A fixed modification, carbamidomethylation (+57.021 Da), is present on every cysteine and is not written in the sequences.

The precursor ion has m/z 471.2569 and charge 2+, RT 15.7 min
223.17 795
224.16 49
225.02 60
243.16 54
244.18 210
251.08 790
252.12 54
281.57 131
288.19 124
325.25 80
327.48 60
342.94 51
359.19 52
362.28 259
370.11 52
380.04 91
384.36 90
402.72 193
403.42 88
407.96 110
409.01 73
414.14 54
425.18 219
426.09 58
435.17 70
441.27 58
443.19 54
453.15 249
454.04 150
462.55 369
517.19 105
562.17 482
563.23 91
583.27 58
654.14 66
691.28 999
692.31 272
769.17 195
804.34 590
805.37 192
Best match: HLEHHLR (prob. 99%)
Formula: C41H64N16O10; Monoisotopic mass: 940.4991 Da; Matched intensity: 73%; Backbone bonds with an ion: 6 of 6; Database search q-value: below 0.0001; Protein's organism: Bacillus subtilis; Precursor neutral mass: 940.499 Da; Stretches of unproven order: none
Fragment assignments:
223.17 795 a2
224.16 49 unassigned
225.02 60 unassigned
243.16 54 unassigned
244.18 210 unassigned
251.08 790 b2
252.12 54 unassigned
281.57 131 y4 2+
288.19 124 y2
325.25 80 unassigned
327.48 60 unassigned
342.94 51 unassigned
359.19 52 unassigned
362.28 259 unassigned
370.11 52 unassigned
380.04 91 b3
384.36 90 b6 2+
402.72 193 y6 2+
403.42 88 unassigned
407.96 110 unassigned
409.01 73 unassigned
414.14 54 unassigned
425.18 219 y3
426.09 58 y3 13C
435.17 70 unassigned
441.27 58 unassigned
443.19 54 unassigned
453.15 249 unassigned
454.04 150 unassigned
462.55 369 p-H2O 2+
517.19 105 b4
562.17 482 y4
563.23 91 y4 13C
583.27 58 unassigned
654.14 66 b5
691.28 999 y5
692.31 272 y5 13C
769.17 195 unassigned
804.34 590 y6
805.37 192 y6 13C

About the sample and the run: Biological source: Bacillus subtilis subsp. subtilis NCIB 3610 = ATCC 6051 = DSM 10. Sample details: strain: NCIB 3610; material: pellicle biofilm cells; time: 28 h. Digestion was done with trypsin. Fragmentation was done with HCD. Fragment masses are of low resolution, good to about 0.5 m/z.